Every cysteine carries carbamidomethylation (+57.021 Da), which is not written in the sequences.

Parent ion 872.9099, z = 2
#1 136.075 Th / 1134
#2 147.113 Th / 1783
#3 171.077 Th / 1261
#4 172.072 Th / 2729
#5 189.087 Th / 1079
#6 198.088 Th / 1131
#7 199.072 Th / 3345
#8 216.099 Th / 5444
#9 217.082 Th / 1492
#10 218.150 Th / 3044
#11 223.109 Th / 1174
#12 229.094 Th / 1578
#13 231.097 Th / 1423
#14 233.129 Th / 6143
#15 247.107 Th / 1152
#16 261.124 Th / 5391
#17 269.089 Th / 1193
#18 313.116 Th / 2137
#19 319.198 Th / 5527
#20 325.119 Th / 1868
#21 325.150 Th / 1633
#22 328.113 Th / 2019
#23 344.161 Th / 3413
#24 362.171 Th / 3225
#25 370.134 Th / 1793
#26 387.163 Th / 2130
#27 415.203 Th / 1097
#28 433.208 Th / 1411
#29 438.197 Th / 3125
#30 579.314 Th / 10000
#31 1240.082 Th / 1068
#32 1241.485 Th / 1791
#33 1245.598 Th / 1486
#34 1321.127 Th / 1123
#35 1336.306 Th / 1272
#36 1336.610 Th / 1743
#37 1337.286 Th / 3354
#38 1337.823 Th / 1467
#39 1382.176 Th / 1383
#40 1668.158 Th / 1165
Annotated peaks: y1 (147.113); y2 (218.150); y3 (319.198); y5 (579.314); b2 (216.099); b4 (387.163); b2-H2O (198.088); b2-NH3 (199.072); b3-NH3 (313.116); b4-NH3 (370.134); internal PYT-H2O (344.161); internal PYT (362.171); internal PYTA (433.208); immonium Y (136.075)
Peptide: TNNGIDTEASYPYTAK (90%)
Modifications: none; Precursor error: +5.8 ppm; Share of listed intensity explained: 48%; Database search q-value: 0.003; Order not shown by the fragments: T1-N2, N3-G4, I5-Y11, P12-Y13

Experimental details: Taxon: Mytilus galloprovincialis. The sample: material: digestive gland. Protein digestion was performed with trypsin. Mass spectrometer: LTQ Orbitrap Velos.